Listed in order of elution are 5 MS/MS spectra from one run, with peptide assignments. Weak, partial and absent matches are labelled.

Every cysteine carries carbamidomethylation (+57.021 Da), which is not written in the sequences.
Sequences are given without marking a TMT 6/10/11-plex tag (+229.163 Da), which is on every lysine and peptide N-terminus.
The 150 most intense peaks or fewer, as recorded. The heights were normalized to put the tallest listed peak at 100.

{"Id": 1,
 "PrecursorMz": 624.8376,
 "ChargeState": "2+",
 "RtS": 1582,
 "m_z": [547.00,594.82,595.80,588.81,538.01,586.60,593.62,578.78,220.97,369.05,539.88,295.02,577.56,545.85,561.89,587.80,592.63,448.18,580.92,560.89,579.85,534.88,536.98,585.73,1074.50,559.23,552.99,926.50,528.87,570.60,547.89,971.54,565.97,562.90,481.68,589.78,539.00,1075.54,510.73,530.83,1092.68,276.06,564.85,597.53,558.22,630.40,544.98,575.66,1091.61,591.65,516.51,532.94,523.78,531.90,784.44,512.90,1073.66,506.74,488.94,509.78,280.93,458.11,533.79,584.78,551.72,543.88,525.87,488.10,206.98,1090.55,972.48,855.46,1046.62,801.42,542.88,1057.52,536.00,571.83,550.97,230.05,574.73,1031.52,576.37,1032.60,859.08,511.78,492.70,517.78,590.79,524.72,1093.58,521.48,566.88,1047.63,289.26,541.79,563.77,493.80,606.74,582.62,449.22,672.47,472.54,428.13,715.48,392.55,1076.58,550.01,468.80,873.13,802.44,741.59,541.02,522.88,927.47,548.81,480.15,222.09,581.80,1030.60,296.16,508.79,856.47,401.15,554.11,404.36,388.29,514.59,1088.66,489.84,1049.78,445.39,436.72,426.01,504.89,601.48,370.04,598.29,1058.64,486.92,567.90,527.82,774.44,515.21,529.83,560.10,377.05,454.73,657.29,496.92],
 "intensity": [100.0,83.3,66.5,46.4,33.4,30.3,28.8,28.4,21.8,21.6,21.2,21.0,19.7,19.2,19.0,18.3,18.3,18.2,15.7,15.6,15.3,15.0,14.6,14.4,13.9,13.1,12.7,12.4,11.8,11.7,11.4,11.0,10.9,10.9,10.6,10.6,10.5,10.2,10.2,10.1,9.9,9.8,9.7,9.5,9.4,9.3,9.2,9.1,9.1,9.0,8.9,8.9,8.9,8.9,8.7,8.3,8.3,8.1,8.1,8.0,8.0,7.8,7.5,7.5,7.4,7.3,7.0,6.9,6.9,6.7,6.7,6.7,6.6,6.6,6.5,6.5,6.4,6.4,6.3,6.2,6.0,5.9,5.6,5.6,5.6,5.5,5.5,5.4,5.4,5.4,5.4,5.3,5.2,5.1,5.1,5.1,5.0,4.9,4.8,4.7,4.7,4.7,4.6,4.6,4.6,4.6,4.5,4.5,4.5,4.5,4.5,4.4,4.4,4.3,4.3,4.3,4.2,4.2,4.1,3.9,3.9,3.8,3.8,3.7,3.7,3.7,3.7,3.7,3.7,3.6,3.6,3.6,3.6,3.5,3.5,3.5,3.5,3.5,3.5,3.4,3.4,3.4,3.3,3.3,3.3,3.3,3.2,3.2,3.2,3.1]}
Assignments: 377.05 = y3 | 448.18 = y4 | 388.29 = b2 | 672.47 = b4 | 801.42 = b5 | 1074.50 = b8 | 538.01 = b8(2+) | 559.23 = y5-H2O | 784.44 = b5-NH3 | 855.46 = b6-NH3 | 926.50 = b7-NH3 | 1057.52 = b8-NH3 | 449.22 = y4 isotope | 560.10 = y5-H2O isotope | 856.47 = b6-NH3 isotope | 927.47 = b7-NH3 isotope | 1058.64 = b8-NH3 isotope | 1075.54 = b8 isotope
Putative peptide: SAQREAAMR [40%]

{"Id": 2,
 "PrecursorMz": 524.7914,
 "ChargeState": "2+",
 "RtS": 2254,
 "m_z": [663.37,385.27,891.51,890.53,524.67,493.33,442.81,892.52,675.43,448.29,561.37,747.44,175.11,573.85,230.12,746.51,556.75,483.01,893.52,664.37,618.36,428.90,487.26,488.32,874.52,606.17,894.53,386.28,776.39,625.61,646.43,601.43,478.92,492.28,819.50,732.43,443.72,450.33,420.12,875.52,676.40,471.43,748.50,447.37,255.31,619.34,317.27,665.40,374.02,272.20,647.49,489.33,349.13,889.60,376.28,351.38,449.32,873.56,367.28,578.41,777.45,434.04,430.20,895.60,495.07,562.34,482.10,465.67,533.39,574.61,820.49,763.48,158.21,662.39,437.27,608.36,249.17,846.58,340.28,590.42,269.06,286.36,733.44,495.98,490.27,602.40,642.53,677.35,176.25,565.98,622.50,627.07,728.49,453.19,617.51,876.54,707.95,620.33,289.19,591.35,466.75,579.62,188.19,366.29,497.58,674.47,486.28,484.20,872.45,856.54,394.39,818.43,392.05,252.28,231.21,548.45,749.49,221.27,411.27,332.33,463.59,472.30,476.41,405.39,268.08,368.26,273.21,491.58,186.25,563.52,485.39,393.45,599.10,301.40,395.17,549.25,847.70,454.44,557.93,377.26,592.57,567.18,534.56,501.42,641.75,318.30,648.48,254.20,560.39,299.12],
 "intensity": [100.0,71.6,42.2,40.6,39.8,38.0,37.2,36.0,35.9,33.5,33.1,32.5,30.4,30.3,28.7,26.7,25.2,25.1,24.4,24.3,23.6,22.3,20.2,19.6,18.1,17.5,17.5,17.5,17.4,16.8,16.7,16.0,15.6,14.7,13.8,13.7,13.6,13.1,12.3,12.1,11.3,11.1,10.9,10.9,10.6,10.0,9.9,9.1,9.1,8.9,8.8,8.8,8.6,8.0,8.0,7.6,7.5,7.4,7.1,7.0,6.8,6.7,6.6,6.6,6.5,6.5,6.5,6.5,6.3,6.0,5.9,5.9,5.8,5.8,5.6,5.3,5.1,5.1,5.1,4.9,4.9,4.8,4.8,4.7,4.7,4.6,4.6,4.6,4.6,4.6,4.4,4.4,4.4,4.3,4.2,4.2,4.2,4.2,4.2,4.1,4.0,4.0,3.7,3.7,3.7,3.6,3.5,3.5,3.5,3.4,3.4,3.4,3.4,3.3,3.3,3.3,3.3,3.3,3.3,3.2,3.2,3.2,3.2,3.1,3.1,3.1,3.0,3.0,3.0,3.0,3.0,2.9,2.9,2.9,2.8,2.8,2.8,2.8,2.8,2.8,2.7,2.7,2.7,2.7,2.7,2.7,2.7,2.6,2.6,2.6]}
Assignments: 175.11 = y1 | 488.32 = y4 | 601.43 = y5 | 732.43 = y6 | 317.27 = b1 | 448.29 = b2 | 561.37 = b3 | 675.43 = b4 | 746.51 = b5 | 874.52 = b6 | 728.49 = b5-H2O | 856.54 = b6-H2O | 533.39 = a3 | 449.32 = b2 isotope | 489.33 = y4 isotope | 562.34 = b3 isotope | 602.40 = y5 isotope | 676.40 = b4 isotope | 733.44 = y6 isotope | 875.52 = b6 isotope
Putative peptide: SMINAQR [80%]

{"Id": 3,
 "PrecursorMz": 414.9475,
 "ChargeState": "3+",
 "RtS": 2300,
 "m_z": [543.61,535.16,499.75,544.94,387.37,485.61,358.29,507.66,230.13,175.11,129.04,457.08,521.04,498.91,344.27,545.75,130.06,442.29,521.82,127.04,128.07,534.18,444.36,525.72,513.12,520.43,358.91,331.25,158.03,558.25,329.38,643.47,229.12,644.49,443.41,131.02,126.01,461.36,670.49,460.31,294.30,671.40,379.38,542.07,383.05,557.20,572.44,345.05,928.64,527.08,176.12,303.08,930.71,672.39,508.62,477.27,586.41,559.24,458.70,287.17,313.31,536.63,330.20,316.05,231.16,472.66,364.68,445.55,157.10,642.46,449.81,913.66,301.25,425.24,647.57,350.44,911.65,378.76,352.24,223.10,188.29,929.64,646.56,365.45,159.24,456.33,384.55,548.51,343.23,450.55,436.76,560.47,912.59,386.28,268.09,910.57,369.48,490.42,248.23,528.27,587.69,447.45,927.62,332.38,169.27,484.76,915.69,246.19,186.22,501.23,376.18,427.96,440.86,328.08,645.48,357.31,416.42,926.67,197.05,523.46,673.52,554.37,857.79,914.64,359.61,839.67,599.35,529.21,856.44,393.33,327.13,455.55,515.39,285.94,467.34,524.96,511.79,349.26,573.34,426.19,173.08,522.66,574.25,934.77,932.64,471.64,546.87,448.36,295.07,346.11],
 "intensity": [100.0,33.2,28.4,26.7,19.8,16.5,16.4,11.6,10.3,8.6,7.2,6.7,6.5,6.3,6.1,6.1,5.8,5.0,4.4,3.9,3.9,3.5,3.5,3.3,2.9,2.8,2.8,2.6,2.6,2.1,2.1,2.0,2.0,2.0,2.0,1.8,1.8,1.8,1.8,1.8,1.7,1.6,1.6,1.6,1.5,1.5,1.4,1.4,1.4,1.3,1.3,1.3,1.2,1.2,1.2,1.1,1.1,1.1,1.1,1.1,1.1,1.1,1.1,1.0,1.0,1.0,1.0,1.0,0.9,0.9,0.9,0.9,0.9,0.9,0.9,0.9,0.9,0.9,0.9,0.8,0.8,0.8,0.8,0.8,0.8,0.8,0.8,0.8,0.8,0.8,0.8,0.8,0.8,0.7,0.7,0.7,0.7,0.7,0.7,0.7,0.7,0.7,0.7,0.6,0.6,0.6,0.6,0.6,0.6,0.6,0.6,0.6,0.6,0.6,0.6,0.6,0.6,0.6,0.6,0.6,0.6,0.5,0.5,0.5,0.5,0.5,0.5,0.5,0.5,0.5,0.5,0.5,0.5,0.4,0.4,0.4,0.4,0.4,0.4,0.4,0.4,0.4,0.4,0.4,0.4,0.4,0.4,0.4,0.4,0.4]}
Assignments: 175.11 = y1 | 442.29 = y4 | 457.08 = y6(2+) | 331.25 = b1 | 444.36 = b2 | 499.75 = b5(2+) | 535.16 = b6(2+) | 158.03 = y1-NH3 | 443.41 = y4 isotope | 445.55 = b2 isotope
Putative peptide: TLKPVAR [90%]
Modified residues: only the fixed ones
Monoisotopic mass: 1241.8225 Da
Order not fixed by the main ion series: P4-V5

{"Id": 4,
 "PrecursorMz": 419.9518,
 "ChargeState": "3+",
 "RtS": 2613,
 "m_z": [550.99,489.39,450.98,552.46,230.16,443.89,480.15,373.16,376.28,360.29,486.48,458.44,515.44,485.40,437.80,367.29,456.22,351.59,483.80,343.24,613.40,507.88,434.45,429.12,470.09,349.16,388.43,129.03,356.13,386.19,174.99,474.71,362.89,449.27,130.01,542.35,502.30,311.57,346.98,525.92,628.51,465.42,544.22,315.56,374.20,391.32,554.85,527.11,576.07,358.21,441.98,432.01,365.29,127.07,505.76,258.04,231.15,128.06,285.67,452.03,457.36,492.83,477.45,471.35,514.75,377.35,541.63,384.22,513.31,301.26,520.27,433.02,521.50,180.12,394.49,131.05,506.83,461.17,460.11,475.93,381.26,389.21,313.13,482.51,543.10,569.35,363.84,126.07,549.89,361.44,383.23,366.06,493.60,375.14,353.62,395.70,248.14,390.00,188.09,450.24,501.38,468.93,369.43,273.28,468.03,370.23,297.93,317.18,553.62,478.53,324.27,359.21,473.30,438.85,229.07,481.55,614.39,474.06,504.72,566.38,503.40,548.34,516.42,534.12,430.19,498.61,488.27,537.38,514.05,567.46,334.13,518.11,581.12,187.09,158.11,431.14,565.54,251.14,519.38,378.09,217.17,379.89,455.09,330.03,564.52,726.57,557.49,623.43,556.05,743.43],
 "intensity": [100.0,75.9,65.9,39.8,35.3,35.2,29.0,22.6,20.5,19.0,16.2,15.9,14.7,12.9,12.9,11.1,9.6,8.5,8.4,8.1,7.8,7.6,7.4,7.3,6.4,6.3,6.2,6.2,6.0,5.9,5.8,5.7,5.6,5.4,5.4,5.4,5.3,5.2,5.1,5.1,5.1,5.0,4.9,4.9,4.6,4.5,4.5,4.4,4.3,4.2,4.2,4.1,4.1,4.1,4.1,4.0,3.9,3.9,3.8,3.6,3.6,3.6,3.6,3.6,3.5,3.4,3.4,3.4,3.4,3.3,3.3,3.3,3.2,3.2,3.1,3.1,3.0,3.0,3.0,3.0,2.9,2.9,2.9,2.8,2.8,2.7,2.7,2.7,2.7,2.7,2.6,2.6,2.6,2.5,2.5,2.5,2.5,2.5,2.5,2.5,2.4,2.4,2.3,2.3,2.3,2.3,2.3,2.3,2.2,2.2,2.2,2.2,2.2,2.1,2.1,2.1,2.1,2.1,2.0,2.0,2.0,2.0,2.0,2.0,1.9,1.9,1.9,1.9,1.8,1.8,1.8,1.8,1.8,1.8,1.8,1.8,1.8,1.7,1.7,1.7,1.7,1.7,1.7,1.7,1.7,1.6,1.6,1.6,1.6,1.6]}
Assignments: nothing assigned
Putative peptide: not identified

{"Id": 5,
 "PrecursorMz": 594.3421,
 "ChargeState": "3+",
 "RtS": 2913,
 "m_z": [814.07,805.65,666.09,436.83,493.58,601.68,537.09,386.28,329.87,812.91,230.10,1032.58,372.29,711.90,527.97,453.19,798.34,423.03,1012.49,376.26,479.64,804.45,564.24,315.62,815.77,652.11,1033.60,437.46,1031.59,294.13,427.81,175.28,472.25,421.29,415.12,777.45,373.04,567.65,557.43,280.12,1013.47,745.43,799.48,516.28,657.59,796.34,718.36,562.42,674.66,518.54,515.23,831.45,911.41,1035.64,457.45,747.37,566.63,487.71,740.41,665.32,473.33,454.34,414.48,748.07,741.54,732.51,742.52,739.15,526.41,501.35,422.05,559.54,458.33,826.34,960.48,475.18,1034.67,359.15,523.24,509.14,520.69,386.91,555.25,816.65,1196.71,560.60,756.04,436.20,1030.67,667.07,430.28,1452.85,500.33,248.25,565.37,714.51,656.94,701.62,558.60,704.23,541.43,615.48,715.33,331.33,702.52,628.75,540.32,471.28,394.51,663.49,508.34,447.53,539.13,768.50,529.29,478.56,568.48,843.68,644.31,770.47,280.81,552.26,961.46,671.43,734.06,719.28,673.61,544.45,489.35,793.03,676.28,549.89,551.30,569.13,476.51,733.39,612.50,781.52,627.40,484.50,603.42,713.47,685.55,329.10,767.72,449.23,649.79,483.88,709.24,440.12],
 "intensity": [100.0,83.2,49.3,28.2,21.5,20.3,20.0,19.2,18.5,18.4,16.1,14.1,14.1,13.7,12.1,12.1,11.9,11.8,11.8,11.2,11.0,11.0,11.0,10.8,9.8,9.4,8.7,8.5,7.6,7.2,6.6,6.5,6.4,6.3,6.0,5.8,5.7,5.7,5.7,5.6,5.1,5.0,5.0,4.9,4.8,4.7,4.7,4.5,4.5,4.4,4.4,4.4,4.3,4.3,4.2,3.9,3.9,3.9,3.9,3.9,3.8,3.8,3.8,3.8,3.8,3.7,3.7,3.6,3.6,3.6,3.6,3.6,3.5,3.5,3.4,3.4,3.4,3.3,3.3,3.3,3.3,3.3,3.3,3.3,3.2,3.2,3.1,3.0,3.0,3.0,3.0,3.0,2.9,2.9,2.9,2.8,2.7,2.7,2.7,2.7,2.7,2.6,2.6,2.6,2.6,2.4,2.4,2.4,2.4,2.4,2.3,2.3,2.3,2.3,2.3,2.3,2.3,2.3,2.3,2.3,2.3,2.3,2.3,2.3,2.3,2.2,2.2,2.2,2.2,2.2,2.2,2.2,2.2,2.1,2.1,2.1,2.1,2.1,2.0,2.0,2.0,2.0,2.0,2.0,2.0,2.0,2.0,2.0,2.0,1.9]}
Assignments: nothing assigned
Putative peptide: not identified

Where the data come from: Sample species: Pelagomonas calceolata. Protease used: trypsin. Fragmentation by CID; spectra measured on LTQ Orbitrap Velos. Fragment tolerance: 0.5 m/z.